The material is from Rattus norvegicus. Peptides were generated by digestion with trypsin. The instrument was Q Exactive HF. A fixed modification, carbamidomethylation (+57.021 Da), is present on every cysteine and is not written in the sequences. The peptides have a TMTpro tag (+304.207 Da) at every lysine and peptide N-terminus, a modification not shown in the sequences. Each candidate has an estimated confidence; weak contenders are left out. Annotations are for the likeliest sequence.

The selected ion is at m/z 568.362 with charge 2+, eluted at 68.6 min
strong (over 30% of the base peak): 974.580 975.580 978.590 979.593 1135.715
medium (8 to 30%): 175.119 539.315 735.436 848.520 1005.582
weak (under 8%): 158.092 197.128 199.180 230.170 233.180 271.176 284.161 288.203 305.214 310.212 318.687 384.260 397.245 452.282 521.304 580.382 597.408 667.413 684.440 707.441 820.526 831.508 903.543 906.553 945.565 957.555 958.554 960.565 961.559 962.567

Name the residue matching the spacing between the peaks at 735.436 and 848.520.
Observed 113.084, residue mass 113.084, matched to leucine or isoleucine (L/I).

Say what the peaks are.
y1-NH3 = 158.09, y1 = 175.12, y2-NH3 = 271.18, SPV internal = 284.16, y2 = 288.20, cleaved tag = 305.21, PVL internal = 310.21, y3-NH3 = 384.26, SPVL internal = 397.25, b1 = 452.28, b2-H2O = 521.30, b2 = 539.32, y5-NH3 = 580.38, y5 = 597.41, y6-NH3 = 667.41, y6 = 684.44, a4 = 707.44, b4 = 735.44, a5 = 820.53, b5 = 848.52, prec = 1135.72

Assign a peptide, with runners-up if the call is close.
FSPVLIR (confident, 99%)

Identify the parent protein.
Vacuolar protein sorting-associated protein 18 homolog (Vps18, F7F0E9), residues 598 to 604.